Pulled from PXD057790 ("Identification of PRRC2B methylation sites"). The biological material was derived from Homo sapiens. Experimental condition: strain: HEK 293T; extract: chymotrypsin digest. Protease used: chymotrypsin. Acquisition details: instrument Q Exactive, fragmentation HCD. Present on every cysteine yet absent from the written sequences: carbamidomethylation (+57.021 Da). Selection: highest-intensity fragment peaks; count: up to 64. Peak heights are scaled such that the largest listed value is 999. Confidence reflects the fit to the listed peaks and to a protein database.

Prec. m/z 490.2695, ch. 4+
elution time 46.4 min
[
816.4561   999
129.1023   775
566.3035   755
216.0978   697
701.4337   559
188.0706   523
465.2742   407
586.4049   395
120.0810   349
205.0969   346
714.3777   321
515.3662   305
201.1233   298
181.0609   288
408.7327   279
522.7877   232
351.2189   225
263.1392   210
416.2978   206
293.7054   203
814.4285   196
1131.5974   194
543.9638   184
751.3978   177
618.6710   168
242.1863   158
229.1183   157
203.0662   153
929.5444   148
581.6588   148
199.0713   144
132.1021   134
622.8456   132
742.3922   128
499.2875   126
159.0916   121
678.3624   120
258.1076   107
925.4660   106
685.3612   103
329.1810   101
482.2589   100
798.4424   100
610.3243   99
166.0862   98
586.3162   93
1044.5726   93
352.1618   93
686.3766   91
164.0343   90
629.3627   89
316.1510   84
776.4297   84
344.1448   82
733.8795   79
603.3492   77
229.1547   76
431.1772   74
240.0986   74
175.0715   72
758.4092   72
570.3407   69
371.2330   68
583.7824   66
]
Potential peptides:
1) SQLKEQISDIDDAVRKL (0.99)
PTMs: none
Formula: C83H144N24O30
Bond coverage: 14 of 16
Taxon: Homo sapiens
Observed mass: 1957.049 Da
Order taken from the database: S1-Q2, R15-K16
What each peak is:
y1: 132.1021
SD-CO internal: 175.0715
b2-NH3: 199.0713
IS internal: 201.1233
SD internal: 203.0662
b2: 216.0978
DI internal: 229.1183
EQ-H2O internal: 240.0986
y2-H2O: 242.1863
EQ internal: 258.1076
y5²⁺: 293.7054
ISD internal: 316.1510
b3: 329.1810
DID internal: 344.1448
y6²⁺: 351.2189
y7²⁺: 408.7327
y3: 416.2978
SDID internal: 431.1772
y8²⁺: 465.2742
QLKE internal: 499.2875
y4: 515.3662
y9²⁺: 522.7877
y14³⁺: 543.9638
y10²⁺: 566.3035
y15³⁺: 581.6588
b5: 586.3162
y5: 586.4049
y11²⁺: 622.8456
y12-NH3²⁺: 678.3624
y6: 701.4337
b6: 714.3777
y13-H2O²⁺: 742.3922
y13²⁺: 751.3978
y7-H2O: 798.4424
y7: 816.4561
y8: 929.5444
y9: 1044.5726
y10: 1131.5974